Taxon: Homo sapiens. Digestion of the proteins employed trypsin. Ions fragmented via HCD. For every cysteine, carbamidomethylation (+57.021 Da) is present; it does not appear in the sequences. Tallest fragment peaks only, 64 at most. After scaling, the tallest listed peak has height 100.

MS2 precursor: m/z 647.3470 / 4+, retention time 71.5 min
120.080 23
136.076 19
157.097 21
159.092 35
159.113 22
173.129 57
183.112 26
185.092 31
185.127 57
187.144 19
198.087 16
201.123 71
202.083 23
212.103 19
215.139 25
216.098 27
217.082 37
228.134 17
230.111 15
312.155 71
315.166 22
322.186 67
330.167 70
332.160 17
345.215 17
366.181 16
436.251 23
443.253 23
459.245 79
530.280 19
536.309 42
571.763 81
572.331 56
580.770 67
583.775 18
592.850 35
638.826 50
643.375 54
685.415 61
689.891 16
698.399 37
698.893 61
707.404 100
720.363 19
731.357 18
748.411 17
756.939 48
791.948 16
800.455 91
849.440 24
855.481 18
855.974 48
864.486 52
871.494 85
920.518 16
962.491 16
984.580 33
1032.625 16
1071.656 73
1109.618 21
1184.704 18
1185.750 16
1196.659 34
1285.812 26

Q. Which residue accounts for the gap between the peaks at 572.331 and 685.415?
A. The observed gap, 113.084, agrees with the residue mass of leucine or isoleucine (L/I), 113.084.

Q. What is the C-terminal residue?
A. R, that is, arginine.

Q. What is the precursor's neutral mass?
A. 2585.359 Da [(m/z − 1.00728) × 4].

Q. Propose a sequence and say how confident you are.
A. LSELSNSQQSVQTLSLWLIHHR[Label:13C(6)15N(4)]
Certainty: secure, 99%

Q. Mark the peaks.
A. 159.09 imm(W), 173.13 a2, 183.11 b2-H2O, 185.13 y1, 187.14 internal TL-CO, 198.09 internal SQ-H2O, 201.12 b2, 202.08 internal SN, 212.10 internal QT-H2O, 215.14 internal TL, 216.10 internal SQ, 217.08 internal SE, 228.13 internal VQ, 230.11 internal QT, 312.16 b3-H2O, 315.17 internal LSN, 322.19 y2, 330.17 b3, 436.25 y6²⁺, 443.25 b4, 459.25 y3, 530.28 b5, 536.31 y8²⁺, 572.33 y4, 592.85 y9²⁺, 643.38 y10²⁺, 685.42 y5, 698.40 y11-H2O²⁺, 698.89 y11-NH3²⁺, 707.40 y11²⁺, 731.36 b7, 756.94 y12²⁺, 791.95 y13-NH3²⁺, 800.46 y13²⁺, 855.48 y14-H2O²⁺, 855.97 y14-NH3²⁺, 864.49 y14²⁺, 871.49 y6, 984.58 y7, 1184.70 y9

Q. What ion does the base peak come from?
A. m/z 707.404 represents y11²⁺, namely the last 11 residues (QTLSLWLIHHR), charge 2+.

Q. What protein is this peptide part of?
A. Regulation of nuclear pre-mRNA domain-containing protein 1B (RPRD1B, Q9NQG5), residues 13 to 34 (other genes whose proteins hold it: 1).

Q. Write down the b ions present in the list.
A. b2, b3, b4, b5 and b7.

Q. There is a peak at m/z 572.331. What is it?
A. Ion y4 is the peak at m/z 572.331: the last 4 residues (IHHR), charge 1+.